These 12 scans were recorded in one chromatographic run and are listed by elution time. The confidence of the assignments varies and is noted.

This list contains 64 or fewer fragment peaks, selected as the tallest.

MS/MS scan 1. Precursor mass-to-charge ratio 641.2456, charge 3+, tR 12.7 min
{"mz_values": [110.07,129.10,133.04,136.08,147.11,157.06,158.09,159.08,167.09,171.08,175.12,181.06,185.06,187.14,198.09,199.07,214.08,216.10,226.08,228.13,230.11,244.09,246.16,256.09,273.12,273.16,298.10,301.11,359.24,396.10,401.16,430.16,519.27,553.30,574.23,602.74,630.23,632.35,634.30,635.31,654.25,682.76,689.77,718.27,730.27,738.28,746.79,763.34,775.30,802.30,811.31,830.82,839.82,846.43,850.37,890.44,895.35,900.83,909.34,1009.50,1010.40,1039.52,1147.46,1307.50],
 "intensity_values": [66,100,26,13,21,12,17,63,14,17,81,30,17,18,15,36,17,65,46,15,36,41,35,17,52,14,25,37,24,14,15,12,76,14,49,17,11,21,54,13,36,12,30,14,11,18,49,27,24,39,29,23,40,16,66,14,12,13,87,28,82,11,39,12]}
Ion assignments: no assignments
Candidates, best first: not identified

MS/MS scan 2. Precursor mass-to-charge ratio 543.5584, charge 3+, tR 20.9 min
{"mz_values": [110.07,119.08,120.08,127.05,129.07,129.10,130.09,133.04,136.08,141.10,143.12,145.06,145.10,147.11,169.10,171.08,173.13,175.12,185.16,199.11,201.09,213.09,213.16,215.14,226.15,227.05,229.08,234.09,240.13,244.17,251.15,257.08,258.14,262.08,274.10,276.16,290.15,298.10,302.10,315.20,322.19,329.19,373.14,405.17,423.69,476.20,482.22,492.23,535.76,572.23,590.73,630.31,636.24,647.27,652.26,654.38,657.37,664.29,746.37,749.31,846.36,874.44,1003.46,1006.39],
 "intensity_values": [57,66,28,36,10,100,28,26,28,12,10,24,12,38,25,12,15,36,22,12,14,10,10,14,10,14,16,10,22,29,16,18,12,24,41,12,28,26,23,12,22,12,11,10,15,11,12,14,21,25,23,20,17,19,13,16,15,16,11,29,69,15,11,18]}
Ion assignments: 147.11: y1, 276.16: y2, 492.23: y4, 652.26: y5, 749.31: y6, 846.36: y7, 423.69: y7^2+, 1006.39: y8, 572.23: y9^2+, 664.29: y11^2+, 302.10: b3, 373.14: b4, 129.10: y1-H2O, 130.09: y1-NH3, 258.14: y2-H2O, 145.06: a2, 274.10: a3, 322.19: int(AIH), 482.22: int(AIHC[+57.0215]), 110.07: immonium H, 133.04: immonium C(cam)
Candidates, best first:
1. GDEAIHC[+57.0215]PPC[+57.0215]SEEK [firm, 99%]
Precursor error: -4.5 ppm
Matched intensity: 43%
Protein match: Insulin-like growth factor-binding protein 4 (IGFBP4, P22692)
Position in protein: 21-34
Residues whose order the peaks leave open: G1-E3, S11-E12

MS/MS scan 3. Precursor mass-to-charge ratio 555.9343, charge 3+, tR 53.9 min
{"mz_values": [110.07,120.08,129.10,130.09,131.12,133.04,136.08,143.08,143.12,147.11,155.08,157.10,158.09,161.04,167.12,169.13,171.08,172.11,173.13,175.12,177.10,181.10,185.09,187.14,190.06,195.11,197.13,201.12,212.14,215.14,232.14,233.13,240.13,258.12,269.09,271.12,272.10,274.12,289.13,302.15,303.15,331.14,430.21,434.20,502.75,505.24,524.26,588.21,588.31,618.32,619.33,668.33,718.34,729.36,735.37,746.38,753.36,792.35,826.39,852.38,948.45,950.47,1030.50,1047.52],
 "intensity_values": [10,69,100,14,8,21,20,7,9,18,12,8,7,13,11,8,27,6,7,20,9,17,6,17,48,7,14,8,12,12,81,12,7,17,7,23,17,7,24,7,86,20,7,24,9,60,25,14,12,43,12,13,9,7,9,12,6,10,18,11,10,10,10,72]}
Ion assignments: 175.12: y1, 232.14: y2, 434.20: y4, 505.24: y5, 618.32: y6, 746.38: y7, 950.47: y9, 1047.52: y10, 524.26: y10^2+, 588.31: y11^2+, 668.33: y12^2+, 331.14: b2, 158.09: y1-NH3, 729.36: y7-NH3, 1030.50: y10-NH3, 190.06: a1, 303.15: a2, 155.08: int(PG), 274.12: int(IC[+57.0215]), 289.13: int(C[+57.0215]K), 302.15: int(PGF), 430.21: int(PGFQ), 120.08: immonium F, 133.04: immonium C(cam)
Candidates, best first:
1. [+57.0215]-C[+57.0215]IC[+57.0215]KPGFQLASDGR [fair, 70%]

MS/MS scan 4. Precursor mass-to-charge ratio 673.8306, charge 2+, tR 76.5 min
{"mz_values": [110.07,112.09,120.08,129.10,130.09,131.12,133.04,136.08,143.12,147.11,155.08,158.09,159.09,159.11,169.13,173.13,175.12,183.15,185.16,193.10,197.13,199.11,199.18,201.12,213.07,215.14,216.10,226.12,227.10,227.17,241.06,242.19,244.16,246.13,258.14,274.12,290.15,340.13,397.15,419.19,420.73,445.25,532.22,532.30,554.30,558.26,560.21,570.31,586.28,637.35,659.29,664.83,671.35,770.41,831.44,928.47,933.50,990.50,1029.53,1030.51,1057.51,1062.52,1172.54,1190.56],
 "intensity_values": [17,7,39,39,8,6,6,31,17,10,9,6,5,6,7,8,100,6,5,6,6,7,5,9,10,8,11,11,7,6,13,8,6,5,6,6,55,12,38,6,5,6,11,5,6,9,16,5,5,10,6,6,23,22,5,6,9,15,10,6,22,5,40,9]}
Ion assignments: 175.12: y1, 290.15: y2, 419.19: y3, 241.06: b2, 340.13: b3, 397.15: b4, 560.21: b5, 659.29: b6, 928.47: b8, 1057.51: b9, 1172.54: b10, 158.09: y1-NH3, 558.26: y4-NH3, 671.35: y5-NH3, 770.41: y6-NH3, 990.50: y8-NH3, 213.07: a2, 532.22: a5, 169.13: int(PV-CO), 197.13: int(PV), 112.09: immonium R-NH3, 136.08: immonium Y
Candidates, best first:
1. C[+39.9949]PVGYVLREDR [fair, 75%]

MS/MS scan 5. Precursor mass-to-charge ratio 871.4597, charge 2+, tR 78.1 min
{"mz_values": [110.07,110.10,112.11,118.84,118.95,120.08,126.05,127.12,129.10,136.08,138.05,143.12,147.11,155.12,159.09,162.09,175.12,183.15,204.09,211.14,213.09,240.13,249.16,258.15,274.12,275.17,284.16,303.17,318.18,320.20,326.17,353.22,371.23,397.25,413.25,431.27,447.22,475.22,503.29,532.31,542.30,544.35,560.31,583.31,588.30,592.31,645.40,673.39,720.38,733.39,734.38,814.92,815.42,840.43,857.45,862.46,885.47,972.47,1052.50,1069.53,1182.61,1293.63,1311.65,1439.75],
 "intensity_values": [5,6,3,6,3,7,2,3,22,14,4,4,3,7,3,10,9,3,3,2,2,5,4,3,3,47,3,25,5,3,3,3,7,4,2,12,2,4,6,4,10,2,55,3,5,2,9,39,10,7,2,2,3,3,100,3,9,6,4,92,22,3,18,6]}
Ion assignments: 175.12: y1, 503.29: y4, 857.45: y7, 972.47: y8, 1069.53: y9, 1182.61: y10, 1311.65: y11, 303.17: b2, 431.27: b3, 560.31: b4, 673.39: b5, 885.47: b7, 1439.75: b12, 720.38: b12^2+, 1052.50: y9-NH3, 1293.63: y11-H2O, 413.25: b3-H2O, 542.30: b4-H2O, 112.11: a1, 275.17: a2, 532.31: a4, 645.40: a5, 862.46: parent-H2O^2+, 183.15: int(LP-CO), 211.14: int(LP), 213.09: int(PD), 240.13: int(KE-H2O), 258.15: int(KE), 326.17: int(LPD), 353.22: int(KEL-H2O), 371.23: int(KEL), 136.08: immonium Y
Candidates, best first:
1. [+26.0157]-LYKELPDPQESIQR [fair, 80%]

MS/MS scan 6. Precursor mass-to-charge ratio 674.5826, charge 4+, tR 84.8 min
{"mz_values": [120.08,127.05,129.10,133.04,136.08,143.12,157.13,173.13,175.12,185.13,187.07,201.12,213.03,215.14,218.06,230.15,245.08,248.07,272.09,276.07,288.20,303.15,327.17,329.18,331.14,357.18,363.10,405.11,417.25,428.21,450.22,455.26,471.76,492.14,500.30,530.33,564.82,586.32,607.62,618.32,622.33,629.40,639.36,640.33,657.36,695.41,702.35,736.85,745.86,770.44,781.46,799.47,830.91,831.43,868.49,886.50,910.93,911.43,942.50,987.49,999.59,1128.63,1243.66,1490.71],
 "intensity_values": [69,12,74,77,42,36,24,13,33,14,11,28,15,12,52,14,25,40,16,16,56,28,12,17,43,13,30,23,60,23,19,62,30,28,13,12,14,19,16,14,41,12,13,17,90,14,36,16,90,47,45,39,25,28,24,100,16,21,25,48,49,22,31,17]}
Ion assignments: no assignments
Candidates, best first: unassigned

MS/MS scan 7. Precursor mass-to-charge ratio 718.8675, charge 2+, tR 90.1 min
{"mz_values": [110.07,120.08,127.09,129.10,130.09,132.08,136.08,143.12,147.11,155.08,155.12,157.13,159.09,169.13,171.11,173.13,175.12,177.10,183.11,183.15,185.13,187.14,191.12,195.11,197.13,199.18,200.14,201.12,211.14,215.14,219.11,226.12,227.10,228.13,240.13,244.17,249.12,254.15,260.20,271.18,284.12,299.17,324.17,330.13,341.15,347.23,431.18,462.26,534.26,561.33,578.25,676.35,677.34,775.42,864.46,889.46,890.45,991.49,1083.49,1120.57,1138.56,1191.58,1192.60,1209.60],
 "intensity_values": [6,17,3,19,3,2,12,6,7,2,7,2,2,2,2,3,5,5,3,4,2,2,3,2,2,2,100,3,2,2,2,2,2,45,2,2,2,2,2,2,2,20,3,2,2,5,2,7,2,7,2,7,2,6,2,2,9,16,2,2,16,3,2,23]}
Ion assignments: 147.11: y1, 260.20: y2, 347.23: y3, 462.26: y4, 561.33: y5, 676.35: y6, 775.42: y7, 890.45: y8, 991.49: y9, 1138.56: y10, 1209.60: y11, 228.13: b2, 299.17: b3, 129.10: y1-H2O, 130.09: y1-NH3, 1191.58: y11-H2O, 200.14: a2, 271.18: a3, 157.13: int(LA-CO), 173.13: int(SI-CO), 183.11: int(SI-H2O), 185.13: int(LA), 191.12: int(AF-CO), 201.12: int(SI), 219.11: int(AF), 249.12: int(FT), 330.13: int(DVD), 120.08: immonium F
Candidates, best first:
1. [+57.0215]-GLAFTDVDVDSIK [fair, 65%]

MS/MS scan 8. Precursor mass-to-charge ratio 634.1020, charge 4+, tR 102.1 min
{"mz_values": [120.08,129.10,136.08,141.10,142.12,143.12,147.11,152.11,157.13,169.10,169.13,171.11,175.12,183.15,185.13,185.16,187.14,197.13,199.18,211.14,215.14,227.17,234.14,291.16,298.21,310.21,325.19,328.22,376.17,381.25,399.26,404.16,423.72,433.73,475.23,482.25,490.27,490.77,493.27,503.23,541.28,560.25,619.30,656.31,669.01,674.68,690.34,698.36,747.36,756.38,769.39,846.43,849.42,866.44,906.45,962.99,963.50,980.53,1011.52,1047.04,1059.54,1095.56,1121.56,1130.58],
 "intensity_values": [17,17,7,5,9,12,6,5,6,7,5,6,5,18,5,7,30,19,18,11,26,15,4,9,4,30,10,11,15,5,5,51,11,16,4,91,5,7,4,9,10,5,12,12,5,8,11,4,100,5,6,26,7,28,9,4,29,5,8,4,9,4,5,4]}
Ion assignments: 175.12: y1, 541.28: y4, 656.31: y5, 769.39: y6, 866.44: y7, 433.73: y7^2+, 963.50: y8, 482.25: y8^2+, 1121.56: y10, 756.38: y13^2+, 849.42: y15^2+, 906.45: y16^2+, 962.99: y17^2+, 1011.52: y18^2+, 674.68: y18^3+, 1047.04: y19^2+, 698.36: y19^3+, 215.14: b2, 328.22: b3, 197.13: b2-H2O, 310.21: b3-H2O, 187.14: a2, 141.10: int(AP-CO), 157.13: int(LA-CO), 169.10: int(AP), 183.15: int(PL-CO), 185.13: int(LA), 199.18: int(LL-CO), 211.14: int(PL), 227.17: int(LL), 298.21: int(LLA), 325.19: int(PLN), 399.26: int(TLLA), 120.08: immonium F
Candidates, best first:
1. LTLLAPLNSVFKDGTPPIDAH[+57.0215]TR [fair, 70%]

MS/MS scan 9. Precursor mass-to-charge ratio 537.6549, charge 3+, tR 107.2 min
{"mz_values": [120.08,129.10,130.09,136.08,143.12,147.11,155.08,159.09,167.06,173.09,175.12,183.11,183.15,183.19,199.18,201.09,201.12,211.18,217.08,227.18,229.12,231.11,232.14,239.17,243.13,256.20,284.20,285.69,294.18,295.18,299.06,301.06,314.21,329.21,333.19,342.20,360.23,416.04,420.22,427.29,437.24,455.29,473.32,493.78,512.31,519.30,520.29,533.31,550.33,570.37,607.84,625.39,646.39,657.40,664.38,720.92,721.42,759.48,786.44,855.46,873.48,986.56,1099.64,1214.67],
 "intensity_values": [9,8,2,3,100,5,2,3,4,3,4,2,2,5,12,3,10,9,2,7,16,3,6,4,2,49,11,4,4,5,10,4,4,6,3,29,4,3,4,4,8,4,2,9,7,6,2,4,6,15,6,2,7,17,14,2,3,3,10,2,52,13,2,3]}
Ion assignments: 175.12: y1, 232.14: y2, 360.23: y3, 473.32: y4, 570.37: y5, 285.69: y5^2+, 657.40: y6, 329.21: y6^2+, 786.44: y7, 873.48: y8, 437.24: y8^2+, 986.56: y9, 493.78: y9^2+, 1099.64: y10, 550.33: y10^2+, 1214.67: y11, 607.84: y11^2+, 664.38: y12^2+, 720.92: y13^2+, 284.20: b2, 512.31: b4, 625.39: b5, 855.46: y8-H2O, 143.12: a1, 256.20: a2, 183.11: int(IS-H2O), 199.18: int(IL-CO), 201.12: int(IS), 217.08: int(SE), 227.18: int(IL), 229.12: int(LD), 314.21: int(LIS), 342.20: int(ILD), 455.29: int(ILDL), 721.42: y13^2+ 13C
Candidates, best first:
1. [+57.0215]-IILDLISESPIKGR [good, 85%]
Precursor error: +1.6 ppm
Matched intensity: 78%
Protein match: Heterogeneous nuclear ribonucleoprotein K (HNRNPK, P61978)
Position in protein: 208-221
Residues whose order the peaks leave open: none

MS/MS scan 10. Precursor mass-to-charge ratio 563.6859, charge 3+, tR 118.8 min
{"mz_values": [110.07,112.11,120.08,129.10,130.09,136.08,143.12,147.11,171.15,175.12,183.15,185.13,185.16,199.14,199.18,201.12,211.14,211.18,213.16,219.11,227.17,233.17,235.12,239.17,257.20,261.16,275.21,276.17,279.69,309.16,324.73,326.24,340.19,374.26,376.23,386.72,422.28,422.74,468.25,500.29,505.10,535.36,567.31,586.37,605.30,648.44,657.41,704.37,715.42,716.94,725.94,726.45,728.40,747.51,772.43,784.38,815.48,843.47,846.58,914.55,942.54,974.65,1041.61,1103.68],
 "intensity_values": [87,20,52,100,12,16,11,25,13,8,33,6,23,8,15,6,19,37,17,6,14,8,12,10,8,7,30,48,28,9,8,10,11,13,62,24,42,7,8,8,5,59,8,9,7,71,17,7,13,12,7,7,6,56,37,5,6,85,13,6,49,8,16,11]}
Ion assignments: 147.11: y1, 275.21: y2, 422.28: y3, 535.36: y4, 648.44: y5, 324.73: y5^2+, 747.51: y6, 374.26: y6^2+, 846.58: y7, 974.65: y9, 1103.68: y10, 657.41: y12^2+, 725.94: y13^2+, 239.17: b2, 376.23: b3, 586.37: b5, 715.42: b6, 772.43: b7, 386.72: b7^2+, 843.47: b8, 942.54: b9, 1041.61: b10, 129.10: y1-H2O, 130.09: y1-NH3, 257.20: y2-H2O, 716.94: y13-H2O^2+, 211.18: a2, 815.48: a8, 914.55: a9, 171.15: int(VV-CO), 183.15: int(PL-CO), 185.16: int(VI-CO), 199.14: int(VV), 199.18: int(II-CO), 211.14: int(PL), 213.16: int(VI), 227.17: int(II), 233.17: int(IF-CO), 235.12: int(HP), 261.16: int(IF), 276.17: int(FK), 326.24: int(VII), 340.19: int(PLE), 468.25: int(PLEGA), 567.31: int(PLEGAV), 110.07: immonium H, 120.08: immonium F, 726.45: y13^2+ 13C
Candidates, best first:
1. [+26.0157]-VLHPLEGAVVIIFKK [fair, 80%]

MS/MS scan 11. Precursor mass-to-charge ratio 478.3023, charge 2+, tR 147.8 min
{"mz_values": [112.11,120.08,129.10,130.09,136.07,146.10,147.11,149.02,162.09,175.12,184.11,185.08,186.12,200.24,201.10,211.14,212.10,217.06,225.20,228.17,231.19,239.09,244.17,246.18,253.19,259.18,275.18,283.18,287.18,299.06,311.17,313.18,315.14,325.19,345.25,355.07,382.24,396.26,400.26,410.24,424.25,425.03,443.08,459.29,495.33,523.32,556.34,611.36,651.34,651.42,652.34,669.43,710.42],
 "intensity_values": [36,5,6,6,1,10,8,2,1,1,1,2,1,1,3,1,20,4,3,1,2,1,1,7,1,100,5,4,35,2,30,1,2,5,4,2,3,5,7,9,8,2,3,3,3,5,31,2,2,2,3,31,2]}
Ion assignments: 147.11: y1, 246.18: y2, 345.25: y3, 459.29: y4, 556.34: y5, 669.43: y6, 287.18: b2, 400.26: b3, 611.36: b5, 710.42: b6, 129.10: y1-H2O, 130.09: y1-NH3, 228.17: y2-H2O, 146.10: a1, 259.18: a2, 184.11: int(PN-CO), 211.14: int(IP), 212.10: int(PN), 311.17: int(PNV), 313.18: int(NVV), 325.19: int(IPN), 410.24: int(PNVV), 424.25: int(IPNV), 120.08: immonium F
Candidates, best first:
1. [+26.0157]-FIIPNVVK [fair, 80%]

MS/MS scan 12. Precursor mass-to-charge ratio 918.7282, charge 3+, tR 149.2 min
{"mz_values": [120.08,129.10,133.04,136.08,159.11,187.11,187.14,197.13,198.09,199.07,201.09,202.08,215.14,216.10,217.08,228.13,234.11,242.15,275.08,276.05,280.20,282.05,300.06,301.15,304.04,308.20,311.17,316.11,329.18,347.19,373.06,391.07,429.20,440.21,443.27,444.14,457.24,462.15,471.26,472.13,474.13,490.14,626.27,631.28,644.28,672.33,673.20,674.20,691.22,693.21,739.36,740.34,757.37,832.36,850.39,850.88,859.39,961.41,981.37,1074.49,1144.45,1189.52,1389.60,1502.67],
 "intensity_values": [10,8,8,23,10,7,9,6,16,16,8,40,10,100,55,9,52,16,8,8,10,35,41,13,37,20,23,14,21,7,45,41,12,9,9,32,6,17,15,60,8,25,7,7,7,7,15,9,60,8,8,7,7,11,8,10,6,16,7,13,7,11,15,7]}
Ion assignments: 234.11: y2, 347.19: y3, 304.04: b2, 391.07: b3, 490.14: b4, 691.22: b6, 216.10: y2-H2O, 217.08: y2-NH3, 329.18: y3-H2O, 373.06: b3-H2O, 472.13: b4-H2O, 673.20: b6-H2O, 276.05: a2, 462.15: a4, 159.11: int(SV-CO), 187.11: int(SV), 187.14: int(TL-CO), 197.13: int(TL-H2O), 201.09: int(AE), 202.08: int(NS), 215.14: int(TL), 228.13: int(IN), 242.15: int(LQ), 275.08: int(C[+57.0215]N), 301.15: int(SVN), 308.20: int(PPL), 316.11: int(DAE), 429.20: int(EIDA), 457.24: int(NTLQ), 471.26: int(PPLY), 631.28: int(PPLYC[+57.0215]), 133.04: immonium C(cam), 136.08: immonium Y
Candidates, best first:
1. C[+39.9949]C[+57.0215]SVNSPPLYC[+57.0215]NSEIDAEINTLQS [tentative, 40%]

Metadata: The specimen is from Homo sapiens. The study asks which proteins glioblastoma cells secrete under hypoxia in a PERK-dependent way. Conditioned serum-free media from LN308 cells were collected after 72 h under hypoxia or normoxia, with or without the PERK inhibitor GSK2606414, and analysed by label-free shotgun proteomics. The protease used was trypsin. MS/MS on Q Exactive, fragmentation by HCD.